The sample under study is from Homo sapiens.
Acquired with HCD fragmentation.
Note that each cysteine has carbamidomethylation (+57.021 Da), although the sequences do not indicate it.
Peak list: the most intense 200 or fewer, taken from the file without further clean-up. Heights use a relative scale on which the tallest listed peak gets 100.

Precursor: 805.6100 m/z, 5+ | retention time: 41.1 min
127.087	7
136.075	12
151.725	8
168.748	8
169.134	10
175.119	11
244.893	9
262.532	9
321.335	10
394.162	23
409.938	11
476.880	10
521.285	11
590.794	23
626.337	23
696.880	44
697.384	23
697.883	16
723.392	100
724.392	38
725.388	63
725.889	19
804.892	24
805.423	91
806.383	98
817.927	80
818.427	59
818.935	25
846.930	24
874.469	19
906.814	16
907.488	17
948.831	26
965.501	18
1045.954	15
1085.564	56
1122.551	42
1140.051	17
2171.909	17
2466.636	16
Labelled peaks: 175.119 is y1 +R, 1085.564 is y9, 696.880 is y12²⁺ +PPL, 725.388 is y13²⁺ +G, 817.927 is y15²⁺ +GQ, 874.469 is y16²⁺ +I, 626.337 is b5, 723.392 is b6 +P, 965.501 is b9 +GGQ, 590.794 is b11²⁺ +NT, 697.384 is y12²⁺+i, 697.883 is y12²⁺+2i, 724.392 is b6+i, 725.889 is y13²⁺+i, 818.427 is y15²⁺+i, 818.935 is y15²⁺+2i
Ranking:
1. WSRPVPGGQNTGGSQLHSENSVIGQGPPLPHQPPPAWR via the M+1 peak | 85%
Elemental formula: C178H268N56O52
Calculated monoisotopic mass: 4022.0048 Da
Explained intensity: 54%
Cleavages seen: 10 of 37
Protein match: SH2 domain-containing protein 2A (SH2D2A, Q9NP31)
Residues: 326-363
Precursor neutral mass: 4023.014 Da (M+1 peak)